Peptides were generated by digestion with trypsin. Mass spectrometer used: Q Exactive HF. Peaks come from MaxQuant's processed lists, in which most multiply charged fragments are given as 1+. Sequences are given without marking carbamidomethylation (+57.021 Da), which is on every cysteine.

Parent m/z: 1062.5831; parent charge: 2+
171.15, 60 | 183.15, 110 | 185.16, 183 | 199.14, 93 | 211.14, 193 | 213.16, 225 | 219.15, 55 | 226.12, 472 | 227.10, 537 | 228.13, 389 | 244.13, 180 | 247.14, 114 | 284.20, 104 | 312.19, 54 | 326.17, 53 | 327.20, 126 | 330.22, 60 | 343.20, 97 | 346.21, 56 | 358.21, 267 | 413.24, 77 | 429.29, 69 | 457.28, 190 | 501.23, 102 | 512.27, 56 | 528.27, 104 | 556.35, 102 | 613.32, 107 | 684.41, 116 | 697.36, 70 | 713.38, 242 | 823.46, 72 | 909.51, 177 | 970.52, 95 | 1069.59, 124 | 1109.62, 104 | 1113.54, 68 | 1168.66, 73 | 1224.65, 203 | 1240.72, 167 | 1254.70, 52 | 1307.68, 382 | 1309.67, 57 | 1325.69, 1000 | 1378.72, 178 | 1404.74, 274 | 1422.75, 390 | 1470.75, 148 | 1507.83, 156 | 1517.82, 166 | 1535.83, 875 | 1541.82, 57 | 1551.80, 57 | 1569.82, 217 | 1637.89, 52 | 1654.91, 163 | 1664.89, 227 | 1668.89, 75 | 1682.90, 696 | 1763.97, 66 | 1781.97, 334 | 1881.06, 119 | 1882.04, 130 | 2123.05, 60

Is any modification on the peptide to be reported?
No, none.

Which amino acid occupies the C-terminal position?
Proline [P].

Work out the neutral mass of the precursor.
(m/z − 1.00728) × 2 = 2123.152 Da.

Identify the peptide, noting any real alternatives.
IVAEDGKPVSLDTPLFVVQP [99%]

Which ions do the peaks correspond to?
VV-CO internal (171.15), PL-CO internal (183.15), a2 (185.16), VV internal (199.14), PL internal (211.14), b2 (213.16), FV-CO internal (219.15), y2-H2O (226.12), y2-NH3 (227.10), VQ internal (228.13), y2 (244.13), FV internal (247.14), b3 (284.20), TPL internal (312.19), y3-NH3 (326.17), VVQ internal (327.20), y3 (343.20), FVV internal (346.21), PLF internal (358.21), b4 (413.24), PLFV internal (457.28), PVSLD internal (512.27), b5 (528.27), PLFVV internal (556.35), PVSLDT internal (613.32), PLFVVQ internal (684.41), b7 (713.38), b9 (909.51), b11 (1109.62), b12 (1224.65), b13-H2O (1307.68), b13 (1325.69), b14-H2O (1404.74), b14 (1422.75), a15 (1507.83), b15-H2O (1517.82), b15 (1535.83), a16 (1654.91), b16-H2O (1664.89), b16 (1682.90), b17-H2O (1763.97), b17 (1781.97)

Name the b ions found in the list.
b2, b3, b4, b5, b7, b9, b11, b12, b13, b14, b15, b16 and b17.